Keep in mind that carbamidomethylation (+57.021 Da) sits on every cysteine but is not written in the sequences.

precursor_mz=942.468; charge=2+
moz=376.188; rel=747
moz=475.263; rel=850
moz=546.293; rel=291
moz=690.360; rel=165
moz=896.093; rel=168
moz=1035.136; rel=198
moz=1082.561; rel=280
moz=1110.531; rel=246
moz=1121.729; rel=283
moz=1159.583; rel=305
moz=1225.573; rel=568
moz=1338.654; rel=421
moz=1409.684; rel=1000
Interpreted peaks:
ion	m/z
y_6	690.360
y_9	1110.531
y_10	1225.573
y_11	1338.654
y_12	1409.684
b_3	376.188
b_4	475.263
b_5	546.293
Suggested sequence: (+27.99)-LAYVALDYEQELETAK (40%)
Precursor neutral mass: 1882.921 Da

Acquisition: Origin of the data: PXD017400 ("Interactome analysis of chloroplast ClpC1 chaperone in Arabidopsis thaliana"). The sample originates from Arabidopsis thaliana. Conditions of this sample: material: rosette leaf, StrepTactin affinity eluate. The sample was digested using trypsin. Acquisition was done on Q Exactive.